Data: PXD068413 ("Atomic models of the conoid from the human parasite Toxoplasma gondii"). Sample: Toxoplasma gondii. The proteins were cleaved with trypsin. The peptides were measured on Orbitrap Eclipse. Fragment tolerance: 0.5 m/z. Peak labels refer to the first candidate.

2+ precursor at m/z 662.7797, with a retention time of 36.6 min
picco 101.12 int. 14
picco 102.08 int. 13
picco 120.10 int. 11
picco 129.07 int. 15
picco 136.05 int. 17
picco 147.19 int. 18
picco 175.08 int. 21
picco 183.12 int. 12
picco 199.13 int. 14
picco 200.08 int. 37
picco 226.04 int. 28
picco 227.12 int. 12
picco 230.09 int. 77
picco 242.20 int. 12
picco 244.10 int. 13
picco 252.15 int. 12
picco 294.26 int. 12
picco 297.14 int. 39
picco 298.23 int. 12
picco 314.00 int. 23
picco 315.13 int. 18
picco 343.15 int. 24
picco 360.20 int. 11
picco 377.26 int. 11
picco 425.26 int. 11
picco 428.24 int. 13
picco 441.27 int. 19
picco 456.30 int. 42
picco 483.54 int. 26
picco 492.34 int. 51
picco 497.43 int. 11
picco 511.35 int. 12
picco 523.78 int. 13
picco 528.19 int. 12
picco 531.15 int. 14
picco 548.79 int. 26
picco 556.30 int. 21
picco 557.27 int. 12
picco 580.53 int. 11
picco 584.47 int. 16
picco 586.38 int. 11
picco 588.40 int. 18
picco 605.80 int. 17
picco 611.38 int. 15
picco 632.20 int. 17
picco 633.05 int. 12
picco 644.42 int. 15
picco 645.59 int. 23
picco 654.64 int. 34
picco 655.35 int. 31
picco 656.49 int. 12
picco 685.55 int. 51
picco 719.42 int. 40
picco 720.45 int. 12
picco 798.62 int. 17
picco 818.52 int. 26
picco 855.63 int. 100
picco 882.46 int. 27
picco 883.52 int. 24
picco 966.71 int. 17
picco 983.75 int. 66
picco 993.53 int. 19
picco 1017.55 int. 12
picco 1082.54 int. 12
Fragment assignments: 147.19 -> y1 +K | 294.26 -> y2 +M(ox) | 441.27 -> y3 +F | 556.30 -> y4 +D | 719.42 -> y5 +Y | 360.20 -> y5++ | 882.46 -> y6 +Y | 244.10 -> b2 +EN | 297.14 -> b3-H2O | 425.26 -> b4-H2O | 588.40 -> b5-H2O | 654.64 -> p-NH3++ | 120.10 -> immonium F | 136.05 -> immonium Y | 720.45 -> y5 isotope
Possible sequences:
1) ENAQYYDFM(ox)K, probability 0.99
Monoisotopic mass: 1323.5442 Da; Precursor mass error: +0.5 ppm; Protein match: Uncharacterized protein (TGME49_266470, S8EZ40); Residues: 109-118; Species: Toxoplasma gondii